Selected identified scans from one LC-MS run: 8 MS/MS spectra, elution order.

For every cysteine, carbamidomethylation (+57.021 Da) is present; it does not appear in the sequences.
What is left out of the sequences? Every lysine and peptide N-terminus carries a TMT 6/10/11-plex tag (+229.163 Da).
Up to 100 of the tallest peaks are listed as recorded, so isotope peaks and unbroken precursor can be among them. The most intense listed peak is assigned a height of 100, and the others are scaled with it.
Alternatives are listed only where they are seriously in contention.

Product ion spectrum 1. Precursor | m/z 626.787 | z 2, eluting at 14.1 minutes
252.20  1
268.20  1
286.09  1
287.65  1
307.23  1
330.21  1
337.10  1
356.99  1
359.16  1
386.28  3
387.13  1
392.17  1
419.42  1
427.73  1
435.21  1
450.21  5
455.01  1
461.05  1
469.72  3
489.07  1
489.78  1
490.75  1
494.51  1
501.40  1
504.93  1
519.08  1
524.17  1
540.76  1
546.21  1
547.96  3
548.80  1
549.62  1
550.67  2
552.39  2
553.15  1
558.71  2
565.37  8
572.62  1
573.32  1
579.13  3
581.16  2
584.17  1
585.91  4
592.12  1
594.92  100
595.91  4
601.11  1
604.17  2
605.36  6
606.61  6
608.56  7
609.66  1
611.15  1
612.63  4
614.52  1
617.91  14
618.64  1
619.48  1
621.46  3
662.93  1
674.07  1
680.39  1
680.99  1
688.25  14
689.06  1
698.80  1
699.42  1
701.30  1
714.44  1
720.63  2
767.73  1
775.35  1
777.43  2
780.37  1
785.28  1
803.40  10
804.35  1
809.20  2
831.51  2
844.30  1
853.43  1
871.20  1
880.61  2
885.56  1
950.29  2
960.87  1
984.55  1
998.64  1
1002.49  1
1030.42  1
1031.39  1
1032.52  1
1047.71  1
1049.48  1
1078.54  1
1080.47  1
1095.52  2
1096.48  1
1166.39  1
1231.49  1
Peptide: DVEDDM(ox)QR
Est. probability: 0.99
Formula: C46[13C]4H82N13[15N]O21S | Bond coverage: 3 of 7 | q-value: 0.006 | Measured neutral mass: 1251.559 Da
What each peak is: 450.21 is y3, 565.37 is y4, 688.25 is b4, 803.40 is b5, 950.29 is b6, 617.91 is precursor-H2O++, 689.06 is b4 13C, 804.35 is b5 13C

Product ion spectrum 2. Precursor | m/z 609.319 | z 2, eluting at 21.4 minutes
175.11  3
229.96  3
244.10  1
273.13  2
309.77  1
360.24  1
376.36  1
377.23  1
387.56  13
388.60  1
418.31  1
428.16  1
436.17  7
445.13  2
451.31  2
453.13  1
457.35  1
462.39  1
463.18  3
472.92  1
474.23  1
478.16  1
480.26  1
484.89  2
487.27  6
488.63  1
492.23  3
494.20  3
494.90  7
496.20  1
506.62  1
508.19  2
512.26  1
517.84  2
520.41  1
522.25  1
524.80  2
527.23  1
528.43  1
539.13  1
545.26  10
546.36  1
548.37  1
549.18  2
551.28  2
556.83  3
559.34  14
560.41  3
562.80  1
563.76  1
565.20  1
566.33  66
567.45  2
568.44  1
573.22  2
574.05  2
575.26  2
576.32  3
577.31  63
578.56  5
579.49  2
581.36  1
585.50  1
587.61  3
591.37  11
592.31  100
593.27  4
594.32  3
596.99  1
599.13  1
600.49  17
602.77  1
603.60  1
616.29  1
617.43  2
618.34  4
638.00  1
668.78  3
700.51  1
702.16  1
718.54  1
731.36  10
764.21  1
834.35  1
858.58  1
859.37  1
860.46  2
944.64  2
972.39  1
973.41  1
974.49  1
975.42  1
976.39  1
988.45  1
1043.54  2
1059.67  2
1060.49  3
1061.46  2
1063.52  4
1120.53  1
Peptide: QEEDVNVR
Est. probability: 0.90
Formula: C47[13C]4H85N14[15N]O19 | Bond coverage: 2 of 7 | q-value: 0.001 | Measured neutral mass: 1216.623 Da
What each peak is: 175.11 is y1, 944.64 is b6, 731.36 is y6 or b4, 600.49 is precursor-H2O++

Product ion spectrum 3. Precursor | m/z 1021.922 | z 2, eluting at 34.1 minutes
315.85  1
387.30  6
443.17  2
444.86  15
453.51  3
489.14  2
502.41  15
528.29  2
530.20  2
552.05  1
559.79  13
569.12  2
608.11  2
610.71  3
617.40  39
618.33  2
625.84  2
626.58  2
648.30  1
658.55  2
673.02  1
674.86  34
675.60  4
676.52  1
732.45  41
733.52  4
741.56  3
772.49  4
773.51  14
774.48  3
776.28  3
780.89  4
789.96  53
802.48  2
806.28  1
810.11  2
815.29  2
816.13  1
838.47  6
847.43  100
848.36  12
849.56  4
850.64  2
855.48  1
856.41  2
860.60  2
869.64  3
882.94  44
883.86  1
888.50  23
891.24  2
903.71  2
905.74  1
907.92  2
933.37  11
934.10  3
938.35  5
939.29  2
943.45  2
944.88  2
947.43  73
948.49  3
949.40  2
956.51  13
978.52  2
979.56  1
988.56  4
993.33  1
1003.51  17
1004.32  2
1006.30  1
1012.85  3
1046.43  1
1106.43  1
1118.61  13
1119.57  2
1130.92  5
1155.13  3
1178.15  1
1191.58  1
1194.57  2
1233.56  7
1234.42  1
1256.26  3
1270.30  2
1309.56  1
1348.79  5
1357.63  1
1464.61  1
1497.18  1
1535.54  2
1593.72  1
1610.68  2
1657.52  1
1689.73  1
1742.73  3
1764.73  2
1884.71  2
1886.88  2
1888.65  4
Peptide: AKDDDDDDDDDAEM
Est. probability: 0.99
Formula: C74[13C]8H125N17[15N]2O39S | Bond coverage: 12 of 13 | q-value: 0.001 | Measured neutral mass: 2041.829 Da
What each peak is: 1270.30 is y11, 1742.73 is y13, 773.51 is b3, 888.50 is b4, 1003.51 is b5, 1118.61 is b6, 1233.56 is b7, 617.40 is b7++, 1348.79 is b8, 674.86 is b8++, 732.45 is b9++, 789.96 is b10++, 847.43 is b11++, 1764.73 is b12, 882.94 is b12++, 947.43 is b13++, 860.60 is a4, 1012.85 is precursor-H2O++, 774.48 is b3 13C, 1004.32 is b5 13C, 1119.57 is b6 13C, 1234.42 is b7 13C

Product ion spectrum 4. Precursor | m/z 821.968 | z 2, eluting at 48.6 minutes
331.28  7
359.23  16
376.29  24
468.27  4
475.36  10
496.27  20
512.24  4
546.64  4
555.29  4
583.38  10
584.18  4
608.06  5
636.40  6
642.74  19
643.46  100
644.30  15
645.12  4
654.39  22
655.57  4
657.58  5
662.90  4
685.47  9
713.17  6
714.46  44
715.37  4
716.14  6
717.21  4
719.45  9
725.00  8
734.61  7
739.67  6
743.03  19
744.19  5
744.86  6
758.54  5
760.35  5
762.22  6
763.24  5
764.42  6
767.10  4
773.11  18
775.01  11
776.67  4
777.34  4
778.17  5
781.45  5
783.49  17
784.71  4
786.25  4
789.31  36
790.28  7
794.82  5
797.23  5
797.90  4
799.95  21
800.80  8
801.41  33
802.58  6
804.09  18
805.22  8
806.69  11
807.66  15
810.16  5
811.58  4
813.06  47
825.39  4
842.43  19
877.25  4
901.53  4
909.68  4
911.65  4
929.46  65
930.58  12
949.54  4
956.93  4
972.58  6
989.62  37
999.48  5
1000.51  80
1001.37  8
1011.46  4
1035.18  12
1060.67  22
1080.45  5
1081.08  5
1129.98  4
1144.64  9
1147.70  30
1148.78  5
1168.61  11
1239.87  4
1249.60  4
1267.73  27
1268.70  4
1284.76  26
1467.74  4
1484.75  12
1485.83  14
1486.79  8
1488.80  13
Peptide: EHSAFQAPAVK
Est. probability: 0.99
Formula: C69[13C]8H121N17[15N]2O20 | Bond coverage: 9 of 10 | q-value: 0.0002 | Measured neutral mass: 1641.921 Da
What each peak is: 376.29 is y1, 475.36 is y2, 643.46 is y4, 714.46 is y5, 842.43 is y6, 989.62 is y7, 1060.67 is y8, 1147.70 is y9, 1284.76 is y10, 359.23 is b1, 496.27 is b2, 583.38 is b3, 654.39 is b4, 801.41 is b5, 929.46 is b6, 1000.51 is b7, 1168.61 is b9, 636.40 is b4-H2O, 783.49 is b5-H2O, 1080.45 is b8-NH3, 1249.60 is b10-H2O, 331.28 is a1, 468.27 is a2, 555.29 is a3, 901.53 is a6, 1267.73 is b10 or y10-NH3, 813.06 is precursor-H2O++, 644.30 is y4 13C, 655.57 is b4 13C, 715.37 is y5 13C, 802.58 is b5 13C, 930.58 is b6 13C, 1001.37 is b7 13C, 1148.78 is y9 13C

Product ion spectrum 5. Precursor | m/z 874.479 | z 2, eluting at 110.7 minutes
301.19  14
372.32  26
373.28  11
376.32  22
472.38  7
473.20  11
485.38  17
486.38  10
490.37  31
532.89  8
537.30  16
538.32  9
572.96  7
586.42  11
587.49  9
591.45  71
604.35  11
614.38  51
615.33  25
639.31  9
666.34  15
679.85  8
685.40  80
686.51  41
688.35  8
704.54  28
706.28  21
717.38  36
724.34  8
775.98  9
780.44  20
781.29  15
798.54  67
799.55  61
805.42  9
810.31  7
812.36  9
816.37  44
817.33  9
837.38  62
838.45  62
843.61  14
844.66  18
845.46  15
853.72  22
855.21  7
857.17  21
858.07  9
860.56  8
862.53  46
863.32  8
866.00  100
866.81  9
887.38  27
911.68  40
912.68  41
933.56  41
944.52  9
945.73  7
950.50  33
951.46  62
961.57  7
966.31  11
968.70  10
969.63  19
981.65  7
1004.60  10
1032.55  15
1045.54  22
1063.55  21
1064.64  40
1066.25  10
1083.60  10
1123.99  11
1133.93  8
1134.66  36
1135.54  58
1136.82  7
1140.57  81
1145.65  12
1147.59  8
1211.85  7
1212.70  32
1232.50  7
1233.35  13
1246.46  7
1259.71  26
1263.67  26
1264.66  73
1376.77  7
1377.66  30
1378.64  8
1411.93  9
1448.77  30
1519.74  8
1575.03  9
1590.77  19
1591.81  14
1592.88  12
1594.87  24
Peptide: AALEALLGGGEQAYR
Est. probability: 0.99
Formula: C74[13C]4H127N20[15N]O24 | Bond coverage: 10 of 14 | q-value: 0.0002 | Measured neutral mass: 1746.943 Da
What each peak is: 537.30 is y4, 666.34 is y5, 837.38 is y8, 950.50 is y9, 1063.55 is y10, 1134.66 is y11, 1263.67 is y12, 1376.77 is y13, 724.34 is y14++, 301.19 is b1, 372.32 is b2, 485.38 is b3, 614.38 is b4, 685.40 is b5, 798.54 is b6, 911.68 is b7, 968.70 is b8, 1211.85 is b11, 1045.54 is y10-H2O, 1064.64 is b10-H2O, 586.42 is a4, 780.44 is y7 or b6-H2O, 615.33 is b4 13C, 686.51 is b5 13C

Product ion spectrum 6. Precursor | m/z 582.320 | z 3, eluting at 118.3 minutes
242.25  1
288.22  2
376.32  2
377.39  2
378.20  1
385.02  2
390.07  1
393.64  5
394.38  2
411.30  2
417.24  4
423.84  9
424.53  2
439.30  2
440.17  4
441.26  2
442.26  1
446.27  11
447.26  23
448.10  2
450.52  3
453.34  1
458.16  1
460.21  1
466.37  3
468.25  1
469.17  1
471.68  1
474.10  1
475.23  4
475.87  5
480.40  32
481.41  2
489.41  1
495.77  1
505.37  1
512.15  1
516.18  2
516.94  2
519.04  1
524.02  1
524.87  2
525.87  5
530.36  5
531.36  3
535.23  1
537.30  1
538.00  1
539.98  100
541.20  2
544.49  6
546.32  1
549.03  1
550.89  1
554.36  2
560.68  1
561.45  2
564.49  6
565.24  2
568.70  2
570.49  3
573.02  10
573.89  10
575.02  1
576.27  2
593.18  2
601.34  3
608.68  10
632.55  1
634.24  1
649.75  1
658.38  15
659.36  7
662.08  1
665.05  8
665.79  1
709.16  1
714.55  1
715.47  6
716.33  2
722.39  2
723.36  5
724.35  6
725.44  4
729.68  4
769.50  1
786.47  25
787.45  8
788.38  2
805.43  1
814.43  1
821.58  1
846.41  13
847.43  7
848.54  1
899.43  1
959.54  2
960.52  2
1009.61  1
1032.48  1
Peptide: EELNMIQGALELR
Est. probability: 0.99
Formula: C72[13C]4H130N19[15N]O24S | Bond coverage: 7 of 12 | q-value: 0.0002 | Measured neutral mass: 1743.938 Da
What each peak is: 288.22 is y2, 417.24 is y3, 530.36 is y4, 658.38 is y6, 786.47 is y7, 393.64 is y7++, 450.52 is y8++, 715.47 is b4, 846.41 is b5, 423.84 is b5++, 959.54 is b6, 480.40 is b6++, 544.49 is b7++, 608.68 is b9++, 665.05 is b10++, 573.02 is y10++ or b8++, 659.36 is y6 13C, 716.33 is b4 13C, 787.45 is y7 13C, 847.43 is b5 13C

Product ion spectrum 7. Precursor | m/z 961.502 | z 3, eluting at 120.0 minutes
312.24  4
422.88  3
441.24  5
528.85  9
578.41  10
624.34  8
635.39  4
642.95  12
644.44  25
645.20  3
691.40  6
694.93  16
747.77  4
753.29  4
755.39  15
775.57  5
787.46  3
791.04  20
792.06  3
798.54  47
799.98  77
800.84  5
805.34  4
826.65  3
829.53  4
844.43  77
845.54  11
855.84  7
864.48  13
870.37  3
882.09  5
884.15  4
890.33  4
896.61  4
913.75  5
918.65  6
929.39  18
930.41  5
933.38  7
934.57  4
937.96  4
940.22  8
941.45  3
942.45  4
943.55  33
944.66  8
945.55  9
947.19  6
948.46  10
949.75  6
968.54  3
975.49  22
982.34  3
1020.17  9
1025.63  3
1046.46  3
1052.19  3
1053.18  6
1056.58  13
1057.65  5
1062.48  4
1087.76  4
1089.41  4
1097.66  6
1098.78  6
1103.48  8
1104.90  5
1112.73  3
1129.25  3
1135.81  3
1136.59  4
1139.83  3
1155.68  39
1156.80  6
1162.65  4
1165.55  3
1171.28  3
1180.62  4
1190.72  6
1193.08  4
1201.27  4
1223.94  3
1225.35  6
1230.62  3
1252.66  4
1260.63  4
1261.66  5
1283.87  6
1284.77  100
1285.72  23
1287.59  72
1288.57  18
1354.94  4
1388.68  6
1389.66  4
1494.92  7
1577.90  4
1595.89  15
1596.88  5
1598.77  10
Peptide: LLQETELVEPLTPSGAMPNQAQMR
Est. probability: 0.99
Formula: C121[13C]4H209N32[15N]O40S2 | Bond coverage: 10 of 23 | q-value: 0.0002 | Measured neutral mass: 2881.484 Da
What each peak is: 844.43 is y7, 975.49 is y8, 1046.46 is y9, 1103.48 is y10, 1287.59 is y12, 644.44 is y12++, 1388.68 is y13, 694.93 is y13++, 1598.77 is y15, 799.98 is y15++, 864.48 is y16++, 943.55 is b6, 1056.58 is b7, 528.85 is b7++, 1155.68 is b8, 578.41 is b8++, 1284.77 is b9, 642.95 is b9++, 1494.92 is b11, 1595.89 is b12, 798.54 is b12++, 1020.17 is b17++, 791.04 is y15-H2O++, 1577.90 is b12-H2O, 945.55 is b16-H2O++, 845.54 is y7 13C, 944.66 is b6 13C, 1057.65 is b7 13C, 1156.80 is b8 13C, 1285.72 is b9 13C, 1288.57 is y12 13C, 1389.66 is y13 13C, 1596.88 is b12 13C

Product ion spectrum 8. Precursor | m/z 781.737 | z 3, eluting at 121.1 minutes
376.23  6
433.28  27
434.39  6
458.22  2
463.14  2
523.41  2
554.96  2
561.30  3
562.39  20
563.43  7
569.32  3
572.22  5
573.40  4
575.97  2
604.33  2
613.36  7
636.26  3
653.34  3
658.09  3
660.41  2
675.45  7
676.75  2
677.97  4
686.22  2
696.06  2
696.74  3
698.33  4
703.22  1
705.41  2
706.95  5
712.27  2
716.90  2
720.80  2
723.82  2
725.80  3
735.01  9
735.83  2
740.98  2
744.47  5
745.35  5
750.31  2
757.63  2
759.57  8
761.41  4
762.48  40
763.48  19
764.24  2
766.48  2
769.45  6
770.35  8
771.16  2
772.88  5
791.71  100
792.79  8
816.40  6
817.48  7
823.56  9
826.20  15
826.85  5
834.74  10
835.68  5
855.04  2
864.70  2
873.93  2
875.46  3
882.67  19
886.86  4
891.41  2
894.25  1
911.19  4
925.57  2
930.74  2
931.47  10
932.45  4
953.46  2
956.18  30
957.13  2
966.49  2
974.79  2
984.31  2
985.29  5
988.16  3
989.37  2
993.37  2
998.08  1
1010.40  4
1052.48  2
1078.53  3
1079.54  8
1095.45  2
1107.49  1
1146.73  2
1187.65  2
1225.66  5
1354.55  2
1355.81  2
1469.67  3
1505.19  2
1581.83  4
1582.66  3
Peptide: VENPFDFM(ox)ENISLEGK
Est. probability: 0.99
Formula: C99[13C]8H165N21[15N]2O33S | Bond coverage: 12 of 15 | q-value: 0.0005 | Measured neutral mass: 2342.189 Da
What each peak is: 376.23 is y1, 433.28 is y2, 562.39 is y3, 675.45 is y4, 762.48 is y5, 875.46 is y6, 706.95 is y10++, 572.22 is b3, 816.40 is b5, 931.47 is b6, 1078.53 is b7, 1225.66 is b8, 613.36 is b8++, 1354.55 is b9, 677.97 is b9++, 735.01 is b10++, 1581.83 is b11, 791.71 is b11++, 834.74 is b12++, 891.41 is b13++, 956.18 is b14++, 744.47 is y5-H2O, 725.80 is b10-H2O++, 826.20 is b12-H2O++, 882.67 is b13-H2O++, 434.39 is y2 13C, 563.43 is y3 13C, 763.48 is y5 13C, 932.45 is b6 13C, 1582.66 is b11 13C

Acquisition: Source species: Homo sapiens. Conditions of this sample: fraction: 2. The protease used was trypsin. Instrument: Orbitrap Fusion Lumos, CID. Expect fragment mass errors of up to 0.5 m/z.